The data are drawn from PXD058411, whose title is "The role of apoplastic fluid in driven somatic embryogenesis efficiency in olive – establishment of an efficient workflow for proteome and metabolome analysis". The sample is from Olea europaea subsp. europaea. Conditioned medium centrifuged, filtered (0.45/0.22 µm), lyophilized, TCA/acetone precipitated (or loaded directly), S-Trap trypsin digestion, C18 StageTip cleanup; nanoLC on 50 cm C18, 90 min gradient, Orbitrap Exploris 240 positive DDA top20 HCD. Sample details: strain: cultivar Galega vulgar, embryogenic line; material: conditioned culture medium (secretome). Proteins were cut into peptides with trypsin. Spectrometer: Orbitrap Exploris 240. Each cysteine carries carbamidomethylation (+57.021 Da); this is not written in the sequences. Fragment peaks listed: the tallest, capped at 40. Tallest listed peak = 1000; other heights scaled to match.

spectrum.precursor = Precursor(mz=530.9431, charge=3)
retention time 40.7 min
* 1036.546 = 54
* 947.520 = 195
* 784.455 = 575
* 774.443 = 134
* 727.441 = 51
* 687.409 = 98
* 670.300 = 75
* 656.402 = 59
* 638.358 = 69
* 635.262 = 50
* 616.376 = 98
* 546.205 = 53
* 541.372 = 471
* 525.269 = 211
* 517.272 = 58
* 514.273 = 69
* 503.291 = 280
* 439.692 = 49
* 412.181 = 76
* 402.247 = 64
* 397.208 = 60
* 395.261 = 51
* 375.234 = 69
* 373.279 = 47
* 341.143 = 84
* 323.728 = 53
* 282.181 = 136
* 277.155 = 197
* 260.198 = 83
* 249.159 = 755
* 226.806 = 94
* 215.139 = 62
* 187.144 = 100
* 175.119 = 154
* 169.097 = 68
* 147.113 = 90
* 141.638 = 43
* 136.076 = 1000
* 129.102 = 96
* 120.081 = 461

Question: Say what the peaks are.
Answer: F immonium 120.081, y4 503.291, prec-NH3^3+ 525.269, y1 175.119, y7 774.443, a2 187.144, y5 616.376, y6 687.409, internal DPQ 341.143, b6 670.300, y3 375.234, b2 215.139, y9 1036.546

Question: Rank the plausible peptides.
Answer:
1. LTDPQDFSAIQSLR	very strong, 99%

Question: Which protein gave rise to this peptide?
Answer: non-specific serine/threonine protein kinase (OLEA9_A078573, A0A8S0TZH1), residues 29 to 42.

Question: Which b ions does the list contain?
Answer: b2 and b6.